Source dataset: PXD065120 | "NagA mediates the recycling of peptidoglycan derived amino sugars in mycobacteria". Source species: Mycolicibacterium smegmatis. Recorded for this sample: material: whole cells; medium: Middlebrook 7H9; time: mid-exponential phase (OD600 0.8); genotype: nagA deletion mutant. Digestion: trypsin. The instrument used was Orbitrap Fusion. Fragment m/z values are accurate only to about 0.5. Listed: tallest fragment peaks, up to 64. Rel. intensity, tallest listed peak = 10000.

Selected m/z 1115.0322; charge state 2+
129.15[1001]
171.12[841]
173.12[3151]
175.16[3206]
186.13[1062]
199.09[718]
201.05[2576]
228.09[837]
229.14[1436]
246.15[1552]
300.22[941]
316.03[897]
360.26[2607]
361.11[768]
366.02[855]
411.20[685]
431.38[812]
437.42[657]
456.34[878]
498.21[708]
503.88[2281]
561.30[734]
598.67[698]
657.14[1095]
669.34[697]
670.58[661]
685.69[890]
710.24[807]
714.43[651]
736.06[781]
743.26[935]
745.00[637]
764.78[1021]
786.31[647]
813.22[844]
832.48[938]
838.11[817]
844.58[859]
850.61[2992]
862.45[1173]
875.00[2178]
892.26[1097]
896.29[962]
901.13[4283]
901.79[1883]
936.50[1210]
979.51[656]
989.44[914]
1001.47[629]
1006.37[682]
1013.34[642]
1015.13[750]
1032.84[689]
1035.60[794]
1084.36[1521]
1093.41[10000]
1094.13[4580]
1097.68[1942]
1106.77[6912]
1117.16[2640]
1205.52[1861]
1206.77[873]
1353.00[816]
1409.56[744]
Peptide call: TVVESWTGFSERPTYENAR
ID confidence: 0.99
Mods: none; Formula: C98H145N27O33; Error: +0.0 ppm; Bonds covered: 9 of 18; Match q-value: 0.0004; Protein: ATP synthase gamma chain (atpG, A0R201); Residues: 133-151; Protein's organism: Mycolicibacterium smegmatis; Observed mass: 2228.050 Da
Labelled peaks: a2 (173.12), y1 (175.16), b2 (201.05), y2-H2O (228.09), y2-NH3 (229.14), y2 (246.15), b3 (300.22), y3 (360.26), y3 isotope (361.11), b4-H2O (411.20), b5-H2O (498.21), y11++ (685.69), b7-NH3 (786.31), a8 or y7-H2O (832.48), y7 (850.61), y15++ (901.13), a9 (979.51), b9-H2O or y8-NH3 (989.44), y8 (1006.37), y17++ (1015.13), b11-H2O or y10-NH3 (1205.52), y12-NH3 (1409.56)